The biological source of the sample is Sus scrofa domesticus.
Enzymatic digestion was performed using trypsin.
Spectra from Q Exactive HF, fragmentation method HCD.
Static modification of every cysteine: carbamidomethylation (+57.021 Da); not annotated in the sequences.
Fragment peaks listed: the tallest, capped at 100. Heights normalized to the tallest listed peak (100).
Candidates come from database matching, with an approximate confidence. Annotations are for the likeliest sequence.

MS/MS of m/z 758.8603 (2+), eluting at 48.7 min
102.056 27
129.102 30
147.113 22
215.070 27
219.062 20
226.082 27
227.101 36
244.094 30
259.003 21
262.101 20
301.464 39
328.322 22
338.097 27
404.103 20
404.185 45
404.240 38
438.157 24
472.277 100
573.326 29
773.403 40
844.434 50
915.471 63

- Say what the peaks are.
  147.113 = y1+ +K | 472.277 = y4+ +PEV | 573.326 = y5+ +T | 773.403 = y7+ +AE | 844.434 = y8+ +A | 915.471 = y9+ +A | 244.094 = b2+ +EN | 129.102 = y1-H2O+ | 226.082 = b2-H2O+ | 102.056 = a1+ | 227.101 = internal PE

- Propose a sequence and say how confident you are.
  ENETQAAAETPEVK
Confidence: high

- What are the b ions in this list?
  b2.

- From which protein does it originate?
  Brain abundant membrane attached signal protein 1 (BASP1, A0A8D0PSH7), residues 39 to 52.

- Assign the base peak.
  m/z 472.277 is identified as y4+, representing the last 4 residues (PEVK), charge 1+.

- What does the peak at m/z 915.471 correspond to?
  The peak at m/z 915.471 belongs to y9+, i.e. the last 9 residues (AAAETPEVK), charge 1+.